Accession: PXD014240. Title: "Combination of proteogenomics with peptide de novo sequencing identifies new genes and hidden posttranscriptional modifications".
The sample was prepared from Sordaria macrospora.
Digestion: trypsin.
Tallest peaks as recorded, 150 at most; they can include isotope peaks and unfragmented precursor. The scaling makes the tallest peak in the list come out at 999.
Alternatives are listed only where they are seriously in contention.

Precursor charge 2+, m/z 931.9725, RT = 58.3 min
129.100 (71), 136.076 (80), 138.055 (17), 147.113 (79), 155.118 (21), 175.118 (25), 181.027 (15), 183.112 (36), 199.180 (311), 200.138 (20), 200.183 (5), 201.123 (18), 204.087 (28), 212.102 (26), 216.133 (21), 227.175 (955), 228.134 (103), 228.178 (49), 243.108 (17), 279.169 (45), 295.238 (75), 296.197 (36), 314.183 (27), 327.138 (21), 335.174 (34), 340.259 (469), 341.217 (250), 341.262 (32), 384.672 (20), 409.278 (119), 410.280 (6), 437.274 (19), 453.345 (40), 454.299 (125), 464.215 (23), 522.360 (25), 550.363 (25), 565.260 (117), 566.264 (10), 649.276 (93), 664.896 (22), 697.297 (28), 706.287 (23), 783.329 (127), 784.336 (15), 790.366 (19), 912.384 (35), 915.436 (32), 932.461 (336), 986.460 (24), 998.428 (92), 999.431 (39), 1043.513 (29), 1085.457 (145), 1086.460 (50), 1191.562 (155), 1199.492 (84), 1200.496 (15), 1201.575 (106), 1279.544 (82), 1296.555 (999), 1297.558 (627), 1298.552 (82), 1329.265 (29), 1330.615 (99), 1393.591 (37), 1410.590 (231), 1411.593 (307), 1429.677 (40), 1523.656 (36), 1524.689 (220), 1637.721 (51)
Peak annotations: 147.113 = y1, 335.174 = y3, 464.215 = y4, 565.260 = y5, 783.329 = y7, 998.428 = y9, 1085.457 = y10, 1199.492 = y11, 1296.555 = y12, 1410.590 = y13, 1523.656 = y14, 227.175 = b2, 340.259 = b3, 453.345 = b4, 1279.544 = y12-NH3, 1393.591 = y13-NH3, 697.297 = y13-NH3^2, 550.363 = b5-NH3, 199.180 = a2, 200.138 = int LN-CO, 212.102 = int NP, 228.134 = int LN, 341.217 = int ILN, 454.299 = int LILN, 200.183 = a2 isotope, 228.178 = b2 isotope, 341.262 = b3 isotope, 566.264 = y5 isotope, 784.336 = y7 isotope, 999.431 = y9 isotope, 1086.460 = y10 isotope, 1200.496 = y11 isotope, 1297.558 = y12 isotope, 1298.552 = y12 2nd isotope, 1411.593 = y13 isotope
Peptide: ILILNPNSSQSMTEGMK, almost certain, 99%
Mods: none
Matched intensity: 73%
Cleavages seen: 12 of 16
Observed mass: 1861.930 Da